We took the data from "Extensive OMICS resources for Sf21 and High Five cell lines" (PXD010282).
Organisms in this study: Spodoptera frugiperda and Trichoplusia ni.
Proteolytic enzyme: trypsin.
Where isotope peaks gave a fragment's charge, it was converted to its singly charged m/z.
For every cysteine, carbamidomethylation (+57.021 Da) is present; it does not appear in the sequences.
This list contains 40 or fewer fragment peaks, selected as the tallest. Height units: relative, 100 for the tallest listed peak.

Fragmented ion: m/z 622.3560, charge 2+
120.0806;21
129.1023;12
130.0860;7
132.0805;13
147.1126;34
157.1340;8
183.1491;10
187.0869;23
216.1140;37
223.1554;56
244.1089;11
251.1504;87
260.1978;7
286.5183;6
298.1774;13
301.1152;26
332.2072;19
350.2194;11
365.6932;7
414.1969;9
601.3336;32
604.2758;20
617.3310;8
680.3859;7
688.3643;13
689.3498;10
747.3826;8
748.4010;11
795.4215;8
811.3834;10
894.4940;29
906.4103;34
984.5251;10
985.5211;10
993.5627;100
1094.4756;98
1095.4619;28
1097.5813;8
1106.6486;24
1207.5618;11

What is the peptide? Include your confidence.
HLVVDTTAFIK (0.99)

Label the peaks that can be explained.
147.11 [y1], 260.20 [y2], 795.42 [y7], 894.49 [y8], 993.56 [y9], 1106.65 [y10], 251.15 [b2], 350.22 [b3], 984.53 [b9], 129.10 [y1-18], 130.09 [y1-17], 332.21 [b3-18], 748.40 [b7-18], 223.16 [a2], 120.08 [imm F], 985.52 [b9 M+1]

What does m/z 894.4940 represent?
The ion y8 accounts for m/z 894.4940: the last 8 residues (VDTTAFIK), charge 1+.

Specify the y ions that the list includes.
y1, y2, y7, y8, y9 and y10.